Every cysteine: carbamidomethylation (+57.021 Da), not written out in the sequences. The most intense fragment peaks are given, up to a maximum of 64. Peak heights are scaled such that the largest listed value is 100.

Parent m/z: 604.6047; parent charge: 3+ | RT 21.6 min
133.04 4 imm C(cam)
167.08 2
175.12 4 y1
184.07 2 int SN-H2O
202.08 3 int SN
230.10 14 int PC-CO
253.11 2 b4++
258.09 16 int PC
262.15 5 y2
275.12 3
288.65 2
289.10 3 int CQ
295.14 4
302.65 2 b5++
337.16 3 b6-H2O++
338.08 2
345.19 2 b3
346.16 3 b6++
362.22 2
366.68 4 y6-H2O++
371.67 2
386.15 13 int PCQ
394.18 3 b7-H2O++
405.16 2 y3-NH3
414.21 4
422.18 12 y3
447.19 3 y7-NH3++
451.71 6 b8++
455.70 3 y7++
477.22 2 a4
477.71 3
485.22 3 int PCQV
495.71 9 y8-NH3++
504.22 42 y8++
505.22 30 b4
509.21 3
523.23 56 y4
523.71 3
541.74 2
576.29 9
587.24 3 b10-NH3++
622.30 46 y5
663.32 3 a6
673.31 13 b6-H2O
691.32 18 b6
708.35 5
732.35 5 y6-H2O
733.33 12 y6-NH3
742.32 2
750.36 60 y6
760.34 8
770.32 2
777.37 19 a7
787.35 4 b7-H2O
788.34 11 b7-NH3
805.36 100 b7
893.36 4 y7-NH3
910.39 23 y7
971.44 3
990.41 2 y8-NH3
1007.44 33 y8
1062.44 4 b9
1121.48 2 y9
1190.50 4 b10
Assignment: RTSCVSNPCQVTCSR
Probability: 99%
Could also be: n/a
PTMs: only the fixed ones | Formula: C68H118N26O26S3 | Theoretical neutral mass: 1810.7873 Da | Explained intensity: 91% | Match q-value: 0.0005 | Precursor neutral mass: 1810.792 Da | Order not shown by the fragments: R1-S3

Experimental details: This one is from Homo sapiens. The study examines how the hair proteome varies between body locations (head, arm, pubic) and whether this affects detection of genetically variant peptides used for protein-based human identification. Single one-inch hairs from three individuals, four replicate hairs per body location, were analysed by bottom-up proteomics, including one replicate set prepared by protein/DNA co-extraction. Single hairs solubilised by ultrasonication in DTT/ammonium bicarbonate/sodium dodecanoate, alkylated, detergent removed by ethyl acetate extraction, spin-filter concentrated, trypsin digested; nano-LC C18 107-min gradient, Q Exactive Plus, positive mode, data-dependent top-10 HCD. The proteins had been digested by trypsin. Spectra were acquired by HCD fragmentation.